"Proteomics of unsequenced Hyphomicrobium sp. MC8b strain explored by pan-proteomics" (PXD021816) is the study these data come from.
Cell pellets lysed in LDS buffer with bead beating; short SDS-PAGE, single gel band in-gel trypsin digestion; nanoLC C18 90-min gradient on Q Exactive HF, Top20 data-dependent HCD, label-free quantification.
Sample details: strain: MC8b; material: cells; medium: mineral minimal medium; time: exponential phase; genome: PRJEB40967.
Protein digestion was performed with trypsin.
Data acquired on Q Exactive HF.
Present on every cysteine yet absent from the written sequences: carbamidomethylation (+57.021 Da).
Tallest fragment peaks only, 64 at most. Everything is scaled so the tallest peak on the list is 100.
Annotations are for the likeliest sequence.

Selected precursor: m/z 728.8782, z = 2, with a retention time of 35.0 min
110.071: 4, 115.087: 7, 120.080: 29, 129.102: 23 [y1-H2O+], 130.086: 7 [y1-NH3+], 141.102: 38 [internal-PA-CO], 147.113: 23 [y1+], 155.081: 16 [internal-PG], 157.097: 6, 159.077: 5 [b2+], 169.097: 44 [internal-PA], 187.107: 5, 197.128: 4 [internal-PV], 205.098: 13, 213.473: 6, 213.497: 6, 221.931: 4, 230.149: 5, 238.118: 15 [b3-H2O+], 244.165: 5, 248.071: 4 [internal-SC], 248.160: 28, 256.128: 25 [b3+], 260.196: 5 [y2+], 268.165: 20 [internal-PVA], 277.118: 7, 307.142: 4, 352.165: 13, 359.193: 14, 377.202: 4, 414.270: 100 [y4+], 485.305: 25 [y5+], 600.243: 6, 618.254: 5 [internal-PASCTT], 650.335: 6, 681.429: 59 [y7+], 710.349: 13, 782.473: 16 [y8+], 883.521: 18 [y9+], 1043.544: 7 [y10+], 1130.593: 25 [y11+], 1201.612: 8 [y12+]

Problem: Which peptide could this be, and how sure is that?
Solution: GTPASCTTPVAPGIK
Reliability: 0.99

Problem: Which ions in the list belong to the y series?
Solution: y1, y2, y4, y5, y7, y8, y9, y10, y11 and y12.